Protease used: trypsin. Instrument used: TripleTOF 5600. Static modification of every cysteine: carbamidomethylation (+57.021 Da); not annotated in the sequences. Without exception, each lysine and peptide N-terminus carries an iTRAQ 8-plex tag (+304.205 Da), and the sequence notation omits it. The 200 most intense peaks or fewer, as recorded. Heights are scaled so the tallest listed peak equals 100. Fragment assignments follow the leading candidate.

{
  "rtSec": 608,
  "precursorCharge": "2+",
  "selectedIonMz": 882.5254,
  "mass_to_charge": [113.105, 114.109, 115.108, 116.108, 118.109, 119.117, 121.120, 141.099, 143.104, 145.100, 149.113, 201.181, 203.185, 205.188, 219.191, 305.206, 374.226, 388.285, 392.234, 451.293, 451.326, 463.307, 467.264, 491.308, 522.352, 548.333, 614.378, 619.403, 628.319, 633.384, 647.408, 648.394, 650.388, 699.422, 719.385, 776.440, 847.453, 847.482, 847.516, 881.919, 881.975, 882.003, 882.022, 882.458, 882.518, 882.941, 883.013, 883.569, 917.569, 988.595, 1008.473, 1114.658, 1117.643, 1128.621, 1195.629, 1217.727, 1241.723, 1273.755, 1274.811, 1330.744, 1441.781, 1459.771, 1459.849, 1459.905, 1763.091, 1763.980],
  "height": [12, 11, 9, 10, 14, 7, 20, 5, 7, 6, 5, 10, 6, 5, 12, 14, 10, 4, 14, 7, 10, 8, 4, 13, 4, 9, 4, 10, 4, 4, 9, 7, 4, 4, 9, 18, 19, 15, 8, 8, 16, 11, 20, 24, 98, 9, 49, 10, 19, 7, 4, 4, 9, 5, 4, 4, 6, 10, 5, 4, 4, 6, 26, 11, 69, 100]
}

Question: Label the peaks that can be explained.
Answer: 451.326: y1 +K | 522.352: y2 +A | 917.569: y6 | 988.595: y7 +A | 1117.643: y8 +E | 1273.755: y10 +GV | 491.308: b2 +SV | 548.333: b3 +G | 647.408: b4 +V | 776.440: b5 +E | 847.482: b6 +A | 1114.658: b9 +PAV | 633.384: y3-NH3 | 619.403: a4 | 113.105: tag reporter | 114.109: tag reporter | 115.108: tag reporter | 116.108: tag reporter | 118.109: tag reporter | 119.117: tag reporter | 121.120: tag reporter

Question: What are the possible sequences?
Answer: SVGVEAPAVQAK
Conf.: 0.99

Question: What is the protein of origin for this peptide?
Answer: SAM domain-containing protein (Ahy_A09g045691, A0A445BMX8), residues 186 to 197 (other genes whose proteins hold it: 2).